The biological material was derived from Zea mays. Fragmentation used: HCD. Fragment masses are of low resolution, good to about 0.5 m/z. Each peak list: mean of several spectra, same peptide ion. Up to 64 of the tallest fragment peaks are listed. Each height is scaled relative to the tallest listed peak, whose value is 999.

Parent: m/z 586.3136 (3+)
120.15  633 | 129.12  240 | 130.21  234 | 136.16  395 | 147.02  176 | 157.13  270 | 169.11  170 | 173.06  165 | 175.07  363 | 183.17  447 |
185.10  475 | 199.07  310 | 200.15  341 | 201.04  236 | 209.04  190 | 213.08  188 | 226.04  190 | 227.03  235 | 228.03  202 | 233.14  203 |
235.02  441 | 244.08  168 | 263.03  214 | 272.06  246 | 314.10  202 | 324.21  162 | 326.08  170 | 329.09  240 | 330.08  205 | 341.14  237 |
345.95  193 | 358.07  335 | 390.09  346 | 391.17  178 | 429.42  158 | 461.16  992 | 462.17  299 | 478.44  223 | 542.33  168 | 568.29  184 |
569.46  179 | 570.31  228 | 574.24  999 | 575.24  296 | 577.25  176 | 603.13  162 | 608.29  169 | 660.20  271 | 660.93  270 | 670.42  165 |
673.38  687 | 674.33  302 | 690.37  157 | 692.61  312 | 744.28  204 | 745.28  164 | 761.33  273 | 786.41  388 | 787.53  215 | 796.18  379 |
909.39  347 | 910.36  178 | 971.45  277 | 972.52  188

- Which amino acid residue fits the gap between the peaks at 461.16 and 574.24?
  The interval measures 113.08 and matches leucine or isoleucine (L/I), residue mass 113.08.

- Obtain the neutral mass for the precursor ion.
  Multiplying (m/z − 1.00728) by 3 gives a neutral mass of 1755.919 Da.

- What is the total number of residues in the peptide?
  16 residues in total.

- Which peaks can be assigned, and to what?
  175.07	y1 +R
390.09	y3 +TN
461.16	y4 +A
574.24	y5 +I
673.38	y6 +V
786.41	y7 +L
608.29	y11^2
185.10	b2 +AL
314.10	b3 +E
690.37	b6 +NDM[Oxidation]
761.33	b7 +A
971.45	b9 +PI
744.28	b7-17
157.13	a2
272.06	y2-17 or b5^2
462.17	y4 iso1
575.24	y5 iso1
674.33	y6 iso1
787.53	y7 iso1
972.52	b9 iso1

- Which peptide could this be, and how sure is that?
  ALENDM[Oxidation]APILVIATNR
Reliability: 0.99

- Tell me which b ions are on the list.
  b2, b3, b6, b7 and b9.

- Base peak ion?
  m/z: 574.24 | Ion: y5 | Description: the last 5 residues (IATNR), charge 1+